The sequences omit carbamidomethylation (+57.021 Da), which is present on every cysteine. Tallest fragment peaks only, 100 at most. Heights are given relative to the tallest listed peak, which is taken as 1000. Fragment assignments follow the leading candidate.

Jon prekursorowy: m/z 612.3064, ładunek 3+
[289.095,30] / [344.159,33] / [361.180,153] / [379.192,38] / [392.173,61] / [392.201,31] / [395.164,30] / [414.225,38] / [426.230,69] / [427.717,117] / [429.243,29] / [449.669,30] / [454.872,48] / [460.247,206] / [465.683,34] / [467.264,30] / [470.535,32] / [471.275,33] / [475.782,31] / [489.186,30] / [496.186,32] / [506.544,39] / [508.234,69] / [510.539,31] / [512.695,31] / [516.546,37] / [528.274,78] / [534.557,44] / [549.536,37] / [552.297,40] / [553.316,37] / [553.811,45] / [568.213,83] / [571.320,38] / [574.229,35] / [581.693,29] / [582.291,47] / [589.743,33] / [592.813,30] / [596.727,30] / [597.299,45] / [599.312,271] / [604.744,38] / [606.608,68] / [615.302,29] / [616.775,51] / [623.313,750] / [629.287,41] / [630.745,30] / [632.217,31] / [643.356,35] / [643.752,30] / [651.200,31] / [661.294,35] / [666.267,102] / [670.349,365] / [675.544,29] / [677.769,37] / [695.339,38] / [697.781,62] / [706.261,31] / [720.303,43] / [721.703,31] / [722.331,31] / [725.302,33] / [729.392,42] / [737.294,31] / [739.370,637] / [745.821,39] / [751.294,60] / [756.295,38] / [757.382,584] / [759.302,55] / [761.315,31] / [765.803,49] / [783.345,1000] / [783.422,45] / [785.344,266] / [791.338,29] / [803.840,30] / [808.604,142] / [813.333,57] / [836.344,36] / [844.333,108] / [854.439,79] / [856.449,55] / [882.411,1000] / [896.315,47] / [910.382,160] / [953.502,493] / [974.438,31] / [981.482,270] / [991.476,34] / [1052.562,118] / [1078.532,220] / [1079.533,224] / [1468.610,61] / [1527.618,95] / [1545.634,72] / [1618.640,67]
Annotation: 344.159 y3-NH3+; 361.180 y3+; 379.192 b8++; 392.173 y6++; 427.717 b9++; 460.247 y4+; 528.274 b5+; 571.320 a6+; 582.291 b6-NH3+; 599.312 b6+; 623.313 y5+; 670.349 b7+; 739.370 b8-H2O+; 757.382 b8+; 783.345 y6+; 854.439 b9+; 882.411 y7+; 953.502 b10+; 981.482 y8+; 1052.562 b11+; 1078.532 y9+; 1079.533 y9+ isotope
Proposed sequence: KAEQAAASPVVCYVADR (confidence 99%)
Calculated mass: 1833.9043 Da; Matched intensity: 64%; Residues the ladder does not order: K1-A5, A15-R17

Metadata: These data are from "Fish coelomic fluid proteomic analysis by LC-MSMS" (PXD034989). Cleavage enzyme: trypsin. MS/MS acquired on timsTOF Pro.